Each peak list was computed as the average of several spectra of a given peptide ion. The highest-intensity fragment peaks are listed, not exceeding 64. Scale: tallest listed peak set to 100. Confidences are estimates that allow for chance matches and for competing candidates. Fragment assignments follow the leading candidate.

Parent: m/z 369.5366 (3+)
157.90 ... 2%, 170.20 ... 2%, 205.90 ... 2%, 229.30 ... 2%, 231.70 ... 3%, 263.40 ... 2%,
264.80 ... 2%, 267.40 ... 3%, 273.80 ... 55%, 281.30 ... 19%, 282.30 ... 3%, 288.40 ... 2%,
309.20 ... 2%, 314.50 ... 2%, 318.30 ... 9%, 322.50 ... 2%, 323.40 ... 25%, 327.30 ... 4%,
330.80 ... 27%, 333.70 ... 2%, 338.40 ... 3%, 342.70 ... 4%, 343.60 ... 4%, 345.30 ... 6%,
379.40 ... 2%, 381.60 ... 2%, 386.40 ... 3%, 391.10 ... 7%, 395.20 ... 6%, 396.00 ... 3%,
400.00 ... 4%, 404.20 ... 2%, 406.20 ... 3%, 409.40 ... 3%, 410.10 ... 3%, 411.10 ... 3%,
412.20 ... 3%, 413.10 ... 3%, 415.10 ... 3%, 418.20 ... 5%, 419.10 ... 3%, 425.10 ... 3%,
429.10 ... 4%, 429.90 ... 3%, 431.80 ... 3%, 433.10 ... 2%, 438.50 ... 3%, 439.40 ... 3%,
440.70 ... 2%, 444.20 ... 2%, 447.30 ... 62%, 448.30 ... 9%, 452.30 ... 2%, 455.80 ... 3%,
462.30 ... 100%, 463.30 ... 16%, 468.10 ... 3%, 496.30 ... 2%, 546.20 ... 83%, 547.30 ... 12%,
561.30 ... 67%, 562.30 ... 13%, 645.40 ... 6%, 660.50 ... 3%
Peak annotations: y3 at 318.30 | y4 at 447.30 | y5 at 546.20 | y5^2+ at 273.80 | y6 at 645.40 | y6^2+ at 323.40 | b4 at 462.30 | b5 at 561.30 | b5^2+ at 281.30 | b6 at 660.50 | b6^2+ at 330.80 | y4 13C at 448.30 | b4 13C at 463.30 | y5 13C at 547.30 | b5 13C at 562.30
Peptide candidates:
  RYAAVVENGK 99%
Modifications: none | Elemental formula: C48H79N15O15 | Monoisotopic mass: 1105.5880 Da | Intensity explained: 78% | Backbone bonds with an ion: 4 of 9 | Protein: Peroxisomal membrane associated protein 20 (pmp20, O14313) | Residues: 122-131 | Species: Schizosaccharomyces pombe

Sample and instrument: The sample was prepared from Schizosaccharomyces pombe. Fragmented by CID. MS2 resolution: low (0.5 m/z tolerance).